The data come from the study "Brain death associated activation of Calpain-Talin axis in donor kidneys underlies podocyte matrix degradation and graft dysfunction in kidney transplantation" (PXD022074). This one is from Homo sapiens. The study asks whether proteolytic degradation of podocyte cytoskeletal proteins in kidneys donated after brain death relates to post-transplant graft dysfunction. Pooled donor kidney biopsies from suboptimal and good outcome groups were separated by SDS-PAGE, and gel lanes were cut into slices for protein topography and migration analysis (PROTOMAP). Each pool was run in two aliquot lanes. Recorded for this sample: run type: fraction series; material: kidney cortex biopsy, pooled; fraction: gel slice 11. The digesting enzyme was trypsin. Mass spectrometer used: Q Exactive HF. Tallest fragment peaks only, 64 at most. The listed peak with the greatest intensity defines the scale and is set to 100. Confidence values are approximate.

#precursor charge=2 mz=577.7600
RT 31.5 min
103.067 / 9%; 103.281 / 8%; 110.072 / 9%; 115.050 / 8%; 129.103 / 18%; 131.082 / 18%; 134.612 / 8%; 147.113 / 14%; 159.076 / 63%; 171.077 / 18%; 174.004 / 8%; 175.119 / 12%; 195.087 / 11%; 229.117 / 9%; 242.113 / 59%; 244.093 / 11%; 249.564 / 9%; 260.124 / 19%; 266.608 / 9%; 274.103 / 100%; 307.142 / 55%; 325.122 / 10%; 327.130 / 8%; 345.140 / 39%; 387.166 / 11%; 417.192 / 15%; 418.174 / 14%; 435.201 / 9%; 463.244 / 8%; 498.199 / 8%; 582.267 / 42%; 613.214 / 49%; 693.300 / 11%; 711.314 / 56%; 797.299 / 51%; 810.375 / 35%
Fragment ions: y1 (147.113), y2 (307.142), y3 (435.201), y4 (582.267), y5 (711.314), y6 (810.375), b2 (159.076), b3 (274.103), b4 (345.140), y1-H2O (129.103), y3-H2O (417.192), y3-NH3 (418.174), y5-H2O (693.300), b4-H2O (327.130), a2 (131.082), VE internal (229.117), GDA internal (244.093)
First choice: TGDAVEFQC(cam)K, 0.99
Modified residues: carbamidomethylation on C9 | Formula: C48H75N13O18S | Calculated mass: 1153.5074 Da | Error: -1.7 ppm | Backbone bonds with an ion: 8 of 9 | Species: Homo sapiens